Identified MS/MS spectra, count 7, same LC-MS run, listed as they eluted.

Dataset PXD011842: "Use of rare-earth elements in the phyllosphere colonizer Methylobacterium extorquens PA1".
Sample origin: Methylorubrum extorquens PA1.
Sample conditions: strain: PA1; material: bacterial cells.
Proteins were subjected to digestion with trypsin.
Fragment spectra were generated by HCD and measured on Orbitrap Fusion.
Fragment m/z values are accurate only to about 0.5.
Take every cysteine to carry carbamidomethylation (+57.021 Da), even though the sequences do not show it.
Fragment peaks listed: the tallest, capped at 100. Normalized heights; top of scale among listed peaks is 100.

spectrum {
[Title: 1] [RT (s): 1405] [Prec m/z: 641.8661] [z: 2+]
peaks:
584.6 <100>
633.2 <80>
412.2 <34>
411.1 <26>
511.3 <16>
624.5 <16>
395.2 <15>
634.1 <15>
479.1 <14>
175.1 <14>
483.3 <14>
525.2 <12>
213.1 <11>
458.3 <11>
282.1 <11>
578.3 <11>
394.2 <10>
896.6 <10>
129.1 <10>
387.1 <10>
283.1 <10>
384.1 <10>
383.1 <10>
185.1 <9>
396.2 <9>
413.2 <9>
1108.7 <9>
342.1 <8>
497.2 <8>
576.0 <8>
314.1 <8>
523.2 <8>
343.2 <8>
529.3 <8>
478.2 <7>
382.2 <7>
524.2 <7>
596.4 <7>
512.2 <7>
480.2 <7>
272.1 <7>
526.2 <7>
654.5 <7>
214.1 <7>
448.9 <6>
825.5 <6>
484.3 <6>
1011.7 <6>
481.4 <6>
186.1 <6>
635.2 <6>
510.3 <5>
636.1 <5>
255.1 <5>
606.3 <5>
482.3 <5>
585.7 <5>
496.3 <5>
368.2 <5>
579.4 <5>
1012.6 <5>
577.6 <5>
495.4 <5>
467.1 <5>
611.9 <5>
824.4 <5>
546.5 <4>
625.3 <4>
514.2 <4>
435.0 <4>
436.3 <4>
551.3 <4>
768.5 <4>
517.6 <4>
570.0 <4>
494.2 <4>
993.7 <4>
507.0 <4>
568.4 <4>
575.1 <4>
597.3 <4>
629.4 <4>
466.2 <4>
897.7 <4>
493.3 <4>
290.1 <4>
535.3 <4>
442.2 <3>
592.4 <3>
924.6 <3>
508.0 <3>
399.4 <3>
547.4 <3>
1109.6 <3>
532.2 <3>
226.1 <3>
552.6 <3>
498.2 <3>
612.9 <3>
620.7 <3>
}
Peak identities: 175.1 y1, 458.3 y4, 654.5 y6, 768.5 y7, 896.6 y8, 1011.7 y9, 584.6 y10^2, 272.1 b2, 387.1 b3, 629.4 b5, 825.5 b7, 924.6 b8, 1108.7 b10, 342.1 y3-17, 255.1 b2-17, 497.2 b4-18, 633.2 p-18^2, 897.7 y8 13C, 1012.6 y9 13C, 1109.6 b10 13C
Putative peptide: DRDKNPVVALR
Posterior probability: 0.99

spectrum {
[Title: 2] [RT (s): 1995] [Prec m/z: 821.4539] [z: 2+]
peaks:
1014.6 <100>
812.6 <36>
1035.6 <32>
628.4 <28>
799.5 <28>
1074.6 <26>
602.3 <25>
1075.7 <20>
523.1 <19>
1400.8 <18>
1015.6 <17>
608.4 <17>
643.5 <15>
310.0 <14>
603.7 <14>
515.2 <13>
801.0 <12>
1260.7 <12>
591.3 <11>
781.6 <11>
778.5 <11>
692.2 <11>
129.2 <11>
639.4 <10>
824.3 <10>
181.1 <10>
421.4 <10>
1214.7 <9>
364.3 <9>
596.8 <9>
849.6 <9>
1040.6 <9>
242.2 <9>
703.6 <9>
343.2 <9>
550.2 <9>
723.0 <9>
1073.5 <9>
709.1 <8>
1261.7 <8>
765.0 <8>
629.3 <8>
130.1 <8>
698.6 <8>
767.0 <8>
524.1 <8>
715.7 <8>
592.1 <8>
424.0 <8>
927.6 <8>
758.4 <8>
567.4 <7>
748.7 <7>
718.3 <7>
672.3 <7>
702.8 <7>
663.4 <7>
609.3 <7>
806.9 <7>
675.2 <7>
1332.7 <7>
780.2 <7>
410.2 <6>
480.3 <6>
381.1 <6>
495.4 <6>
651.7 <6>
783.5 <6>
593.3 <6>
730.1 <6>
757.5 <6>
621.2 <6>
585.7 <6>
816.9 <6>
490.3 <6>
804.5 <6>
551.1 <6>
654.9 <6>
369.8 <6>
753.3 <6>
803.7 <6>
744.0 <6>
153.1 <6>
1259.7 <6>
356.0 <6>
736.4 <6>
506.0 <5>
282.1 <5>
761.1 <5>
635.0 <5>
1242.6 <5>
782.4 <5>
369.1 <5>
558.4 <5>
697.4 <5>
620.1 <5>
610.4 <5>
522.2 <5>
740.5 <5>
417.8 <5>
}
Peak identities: 602.3 y5, 1014.6 y9, 1214.7 y11, 1400.8 y13, 765.0 y14^2, 242.2 b2, 628.4 b6, 927.6 b9, 1040.6 b10, 129.2 y1-18, 282.1 b3-17, 410.2 b4-18, 812.6 p-18^2, 629.3 b6 13C, 1015.6 y9 13C
Putative peptide: LKGETVPMAIPSDRK
Posterior probability: 0.99

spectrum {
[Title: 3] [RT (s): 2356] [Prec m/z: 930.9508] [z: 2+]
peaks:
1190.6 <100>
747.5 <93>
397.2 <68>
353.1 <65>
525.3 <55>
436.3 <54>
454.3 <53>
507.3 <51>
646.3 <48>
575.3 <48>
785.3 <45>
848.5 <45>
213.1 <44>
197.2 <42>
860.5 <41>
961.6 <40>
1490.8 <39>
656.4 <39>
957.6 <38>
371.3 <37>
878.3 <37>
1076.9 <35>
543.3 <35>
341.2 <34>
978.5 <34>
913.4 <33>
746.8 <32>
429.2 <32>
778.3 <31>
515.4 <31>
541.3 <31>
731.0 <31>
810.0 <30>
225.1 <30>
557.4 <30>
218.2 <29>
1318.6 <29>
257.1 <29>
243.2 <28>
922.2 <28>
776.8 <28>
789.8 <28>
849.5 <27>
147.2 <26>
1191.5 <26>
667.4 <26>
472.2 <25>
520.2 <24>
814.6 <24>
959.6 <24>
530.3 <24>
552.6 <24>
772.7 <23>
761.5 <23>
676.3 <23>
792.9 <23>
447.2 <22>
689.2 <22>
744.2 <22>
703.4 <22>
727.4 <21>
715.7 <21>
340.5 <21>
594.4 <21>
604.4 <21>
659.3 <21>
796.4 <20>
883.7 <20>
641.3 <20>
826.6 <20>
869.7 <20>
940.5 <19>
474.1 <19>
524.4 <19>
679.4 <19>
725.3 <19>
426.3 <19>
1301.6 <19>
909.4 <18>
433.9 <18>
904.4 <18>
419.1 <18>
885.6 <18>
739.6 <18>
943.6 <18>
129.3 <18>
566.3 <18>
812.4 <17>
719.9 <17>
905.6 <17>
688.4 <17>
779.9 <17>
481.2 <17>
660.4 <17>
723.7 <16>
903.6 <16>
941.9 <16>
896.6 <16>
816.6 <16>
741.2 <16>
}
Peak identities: 147.2 y1, 218.2 y2, 447.2 y4, 575.3 y5, 646.3 y6, 747.5 y7, 848.5 y8, 961.6 y9, 1190.6 y11, 1318.6 y12, 1490.8 y14, 810.0 y15^2, 243.2 b2, 371.3 b3, 472.2 b4, 543.3 b5, 785.3 b7, 557.4 y5-18, 943.6 y9-18, 1301.6 y12-17, 454.3 b4-18, 525.3 b5-18, 922.2 p-18^2, 849.5 y8 13C, 1191.5 y11 13C
Putative peptide: ELQTAQNDLTTAQNDAK
Posterior probability: 0.99

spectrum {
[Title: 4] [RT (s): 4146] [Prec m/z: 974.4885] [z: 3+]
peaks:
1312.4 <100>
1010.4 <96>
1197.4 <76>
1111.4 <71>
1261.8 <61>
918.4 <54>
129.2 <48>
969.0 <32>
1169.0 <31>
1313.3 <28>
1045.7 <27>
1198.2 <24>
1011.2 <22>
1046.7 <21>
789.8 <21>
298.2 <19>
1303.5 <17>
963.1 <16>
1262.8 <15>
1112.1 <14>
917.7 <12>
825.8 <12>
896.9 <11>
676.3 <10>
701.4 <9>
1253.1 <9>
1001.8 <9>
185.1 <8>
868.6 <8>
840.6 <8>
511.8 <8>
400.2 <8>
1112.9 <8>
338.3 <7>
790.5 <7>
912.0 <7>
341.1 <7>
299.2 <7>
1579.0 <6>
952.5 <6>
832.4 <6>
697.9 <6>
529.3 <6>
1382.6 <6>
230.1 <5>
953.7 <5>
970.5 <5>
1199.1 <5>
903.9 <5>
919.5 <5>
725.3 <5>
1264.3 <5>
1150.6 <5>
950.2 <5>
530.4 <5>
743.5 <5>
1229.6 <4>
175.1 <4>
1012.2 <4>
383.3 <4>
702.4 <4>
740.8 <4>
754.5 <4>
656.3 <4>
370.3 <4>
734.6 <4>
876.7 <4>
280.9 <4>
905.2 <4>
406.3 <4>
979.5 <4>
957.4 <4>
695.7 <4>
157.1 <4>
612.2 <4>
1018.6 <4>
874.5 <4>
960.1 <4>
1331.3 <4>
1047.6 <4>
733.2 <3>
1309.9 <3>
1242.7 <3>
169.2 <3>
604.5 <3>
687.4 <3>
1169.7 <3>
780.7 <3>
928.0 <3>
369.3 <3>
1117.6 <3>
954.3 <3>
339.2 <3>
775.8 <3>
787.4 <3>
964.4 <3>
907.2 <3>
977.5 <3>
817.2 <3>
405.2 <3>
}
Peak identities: 175.1 y1, 952.5 y8, 676.3 y11^2, 840.6 y14^2, 896.9 y15^2, 1010.4 y17^2, 1045.7 y18^2, 1111.4 y19^2, 1169.0 y20^2, 1197.4 y21^2, 1261.8 y22^2, 1312.4 y23^2, 400.2 b4, 529.3 b5, 701.4 b7, 832.4 b8, 1242.7 b12, 157.1 y1-18, 1253.1 y22-17^2 or y22-18^2, 1303.5 y23-18^2 or y23-17^2, 702.4 b7 13C
Putative peptide: GIKTEGDMAPEISLENQRPAEFVFSR
Posterior probability: 0.99

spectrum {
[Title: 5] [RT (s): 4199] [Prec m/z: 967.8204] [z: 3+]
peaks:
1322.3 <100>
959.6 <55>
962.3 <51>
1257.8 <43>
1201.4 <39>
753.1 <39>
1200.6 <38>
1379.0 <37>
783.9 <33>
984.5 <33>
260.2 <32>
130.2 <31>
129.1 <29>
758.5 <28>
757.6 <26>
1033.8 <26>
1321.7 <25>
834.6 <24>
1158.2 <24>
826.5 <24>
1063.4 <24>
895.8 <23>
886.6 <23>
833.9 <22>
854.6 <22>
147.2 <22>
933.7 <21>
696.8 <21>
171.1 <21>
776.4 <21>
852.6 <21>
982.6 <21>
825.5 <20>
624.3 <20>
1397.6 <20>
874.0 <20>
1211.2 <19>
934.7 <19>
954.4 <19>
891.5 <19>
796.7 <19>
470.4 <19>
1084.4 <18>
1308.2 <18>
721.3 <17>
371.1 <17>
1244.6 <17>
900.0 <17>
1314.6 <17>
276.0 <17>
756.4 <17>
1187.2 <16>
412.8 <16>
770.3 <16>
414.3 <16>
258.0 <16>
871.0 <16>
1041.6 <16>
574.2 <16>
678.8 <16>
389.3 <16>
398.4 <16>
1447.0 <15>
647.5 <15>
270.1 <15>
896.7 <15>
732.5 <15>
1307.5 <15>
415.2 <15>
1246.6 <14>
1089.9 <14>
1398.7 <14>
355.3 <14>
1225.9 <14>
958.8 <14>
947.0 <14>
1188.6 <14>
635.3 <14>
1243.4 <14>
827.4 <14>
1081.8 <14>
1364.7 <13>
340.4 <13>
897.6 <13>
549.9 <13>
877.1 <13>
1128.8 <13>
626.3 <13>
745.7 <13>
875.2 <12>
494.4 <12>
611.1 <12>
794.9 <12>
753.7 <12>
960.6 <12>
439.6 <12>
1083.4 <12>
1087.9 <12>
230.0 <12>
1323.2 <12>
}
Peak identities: 147.2 y1, 260.2 y2, 389.3 y3, 753.1 y13^2, 959.6 y17^2, 1314.6 y22^2, 984.5 b8, 1397.6 b12, 1200.6 b21^2, 1321.7 b23^2, 129.1 y1-18, 1398.7 b12 13C
Putative peptide: SEGYIRDYAVQDLGNGRTEFQIELK
Posterior probability: 0.95

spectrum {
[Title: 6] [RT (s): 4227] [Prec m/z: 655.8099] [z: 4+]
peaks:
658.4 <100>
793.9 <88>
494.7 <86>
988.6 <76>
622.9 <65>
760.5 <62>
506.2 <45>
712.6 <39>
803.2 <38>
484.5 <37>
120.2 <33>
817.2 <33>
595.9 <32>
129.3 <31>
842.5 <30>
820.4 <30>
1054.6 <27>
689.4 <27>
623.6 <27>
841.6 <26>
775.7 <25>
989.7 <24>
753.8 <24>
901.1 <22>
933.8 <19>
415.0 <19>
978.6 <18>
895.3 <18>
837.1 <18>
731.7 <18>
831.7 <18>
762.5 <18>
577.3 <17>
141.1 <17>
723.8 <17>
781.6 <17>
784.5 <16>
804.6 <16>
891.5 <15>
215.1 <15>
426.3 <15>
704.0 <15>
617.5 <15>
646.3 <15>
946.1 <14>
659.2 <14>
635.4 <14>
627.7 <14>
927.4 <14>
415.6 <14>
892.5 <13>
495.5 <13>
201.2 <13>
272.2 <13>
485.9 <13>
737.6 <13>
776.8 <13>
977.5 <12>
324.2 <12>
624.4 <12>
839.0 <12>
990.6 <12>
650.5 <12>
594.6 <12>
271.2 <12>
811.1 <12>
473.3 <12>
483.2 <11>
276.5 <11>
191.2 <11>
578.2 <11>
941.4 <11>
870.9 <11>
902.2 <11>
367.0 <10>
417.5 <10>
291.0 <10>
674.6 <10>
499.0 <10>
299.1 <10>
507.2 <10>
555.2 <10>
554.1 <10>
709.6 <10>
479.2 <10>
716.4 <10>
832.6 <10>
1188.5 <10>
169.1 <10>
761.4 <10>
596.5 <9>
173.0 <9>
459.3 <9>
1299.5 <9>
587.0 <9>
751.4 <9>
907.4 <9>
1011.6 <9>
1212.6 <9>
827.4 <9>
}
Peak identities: 506.2 y4, 577.3 y5, 820.4 y7, 891.5 y8, 988.6 y9, 494.7 y9^2, 933.8 y17^2, 622.9 b11^2, 760.5 b14^2, 817.2 b15^2, 901.1 b17^2, 658.4 b6 or b12^2, 120.2 Imm-F, 507.2 y4 13C, 989.7 y9 13C
Putative peptide: GHNVLHPMGWDAFGLPAENAAMER
Posterior probability: 0.90

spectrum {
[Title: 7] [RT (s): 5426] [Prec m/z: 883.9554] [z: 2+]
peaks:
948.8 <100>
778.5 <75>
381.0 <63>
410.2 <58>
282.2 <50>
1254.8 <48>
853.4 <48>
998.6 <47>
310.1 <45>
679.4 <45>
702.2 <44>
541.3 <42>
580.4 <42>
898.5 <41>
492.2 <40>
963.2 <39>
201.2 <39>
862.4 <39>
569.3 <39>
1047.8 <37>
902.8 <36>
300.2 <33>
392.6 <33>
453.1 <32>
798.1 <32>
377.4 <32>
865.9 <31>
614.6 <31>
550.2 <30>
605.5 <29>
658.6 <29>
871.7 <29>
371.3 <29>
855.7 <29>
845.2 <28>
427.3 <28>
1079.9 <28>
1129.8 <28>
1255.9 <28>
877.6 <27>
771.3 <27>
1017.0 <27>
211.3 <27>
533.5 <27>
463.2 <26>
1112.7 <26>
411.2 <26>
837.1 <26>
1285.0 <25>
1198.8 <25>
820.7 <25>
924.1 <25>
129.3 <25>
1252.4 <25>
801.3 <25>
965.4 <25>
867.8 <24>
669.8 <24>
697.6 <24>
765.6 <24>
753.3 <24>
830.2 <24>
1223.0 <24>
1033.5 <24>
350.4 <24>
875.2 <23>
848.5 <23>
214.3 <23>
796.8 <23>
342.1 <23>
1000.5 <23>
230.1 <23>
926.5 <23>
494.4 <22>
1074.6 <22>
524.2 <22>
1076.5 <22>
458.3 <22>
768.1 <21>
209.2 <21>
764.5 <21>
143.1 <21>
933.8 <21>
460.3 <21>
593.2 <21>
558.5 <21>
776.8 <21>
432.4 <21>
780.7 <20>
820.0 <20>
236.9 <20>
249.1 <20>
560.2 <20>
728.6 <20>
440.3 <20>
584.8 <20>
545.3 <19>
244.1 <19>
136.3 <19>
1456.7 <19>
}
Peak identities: 580.4 y6, 679.4 y7, 778.5 y8, 877.6 y9, 948.8 y10, 1047.8 y11, 300.2 b3, 371.3 b4, 211.3 b2-18, 282.2 b3-18, 201.2 a2, 875.2 p-18^2, 136.3 Imm-Y
Putative peptide: EVAAGYEVAVVVSAMSGK
Posterior probability: 0.90